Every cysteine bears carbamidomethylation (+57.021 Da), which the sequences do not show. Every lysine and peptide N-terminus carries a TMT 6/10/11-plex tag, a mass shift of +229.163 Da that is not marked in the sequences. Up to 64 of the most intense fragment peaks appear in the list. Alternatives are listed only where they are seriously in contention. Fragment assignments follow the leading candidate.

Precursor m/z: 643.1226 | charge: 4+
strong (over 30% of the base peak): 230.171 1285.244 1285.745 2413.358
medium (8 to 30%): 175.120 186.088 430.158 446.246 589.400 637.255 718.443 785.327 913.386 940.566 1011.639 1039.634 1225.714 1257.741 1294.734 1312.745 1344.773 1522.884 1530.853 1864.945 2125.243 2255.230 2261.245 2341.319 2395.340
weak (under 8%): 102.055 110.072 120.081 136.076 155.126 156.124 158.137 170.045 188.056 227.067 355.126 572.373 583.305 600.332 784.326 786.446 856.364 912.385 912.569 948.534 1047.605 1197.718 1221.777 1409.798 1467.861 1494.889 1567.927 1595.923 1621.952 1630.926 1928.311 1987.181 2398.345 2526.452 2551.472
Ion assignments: y1 +R = 175.12 | y3 +GK = 589.40 | y4 +E = 718.44 | y6 +TE = 948.53 | y7 +V = 1047.61 | y9 +PL = 1257.74 | y10 +S = 1344.77 | y11 +W = 1530.85 | y13 +KV = 1987.18 | b2 +SE = 446.25 | b3 +H = 583.31 | b4 +K = 940.57 | b5 +V = 1039.63 | b6 +W = 1225.71 | b7 +S = 1312.75 | b8 +P = 1409.80 | b9 +L = 1522.88 | b10 +V = 1621.95 | y3-NH3 = 572.37 | b7-H2O = 1294.73 | a4 = 912.57 | a5 = 1011.64 | a6 = 1197.72 | a9 = 1494.89 | p++ = 1285.24 | E immonium = 102.06 | H immonium = 110.07 | cleaved tag = 230.17 | p++ 13C = 1285.75
Proposed peptides: {"SEHKVWSPLVTEEGKR": "99%"}
Molecular formula: C107[13C]12H192N27[15N]3O32; Calculated monoisotopic mass: 2568.4633 Da; Intensity explained: 58%; Bond coverage: 12 of 15; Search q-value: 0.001; Protein: PDZ and LIM domain protein 1 (PDLIM1, O00151); Location: 84-99; Taxon: Homo sapiens; Order not fixed by the main ion series: S1-E2, T11-E12, G14-K15

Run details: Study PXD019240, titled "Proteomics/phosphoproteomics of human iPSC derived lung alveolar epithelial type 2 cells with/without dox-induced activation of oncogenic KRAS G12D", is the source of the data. Source species: Homo sapiens. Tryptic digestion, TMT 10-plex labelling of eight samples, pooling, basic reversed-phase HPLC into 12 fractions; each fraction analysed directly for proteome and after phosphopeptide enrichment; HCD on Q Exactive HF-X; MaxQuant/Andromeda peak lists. Recorded for this sample: strain: iPSC line with NKX2-1 GFP and SFTPC tdTomato reporters; material: iPSC-derived alveolar epithelial type 2 cells; genotype: doxycycline-inducible KRAS G12D in AAVS1; extract: whole proteome; tmt mix: doxycycline vs vehicle. Peptides were generated by digestion with trypsin. Note that the instrument was Q Exactive HF-X. Peaks come from MaxQuant's processed lists, in which most multiply charged fragments are given as 1+.